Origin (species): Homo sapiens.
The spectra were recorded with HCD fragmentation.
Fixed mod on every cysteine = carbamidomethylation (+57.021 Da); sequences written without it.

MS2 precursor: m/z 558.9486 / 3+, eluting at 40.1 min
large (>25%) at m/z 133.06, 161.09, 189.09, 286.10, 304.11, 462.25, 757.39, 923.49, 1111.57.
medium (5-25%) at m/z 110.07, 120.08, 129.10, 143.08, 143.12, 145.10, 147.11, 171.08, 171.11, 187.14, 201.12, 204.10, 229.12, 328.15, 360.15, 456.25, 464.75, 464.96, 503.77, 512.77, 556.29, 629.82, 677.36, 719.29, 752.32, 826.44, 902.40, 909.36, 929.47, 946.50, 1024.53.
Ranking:
1. TSDLFSTPEQLHTAK: 0.99
Elemental formula: C73H115N19O26; Calculated monoisotopic mass: 1673.8261 Da; Bonds covered: 9 of 14; Taxon: Homo sapiens; Order not shown by the fragments: T1-S2, E9-L11, H12-A14
Peak labels:
ion	m/z
H immonium	110.07
F immonium	120.08
y1-18	129.10
y1	147.11
a2	161.09
b2-18	171.08
b2	189.09
y2-17	201.12
int. DL	229.12
b3-18	286.10
b3	304.11
int. TPE	328.15
y4	456.25
y8^2	462.25
y9-18^2	503.77
y9^2	512.77
y10^2	556.29
y11^2	629.82
y12-18^2	677.36
y7	826.44
y8	923.49
y10	1111.57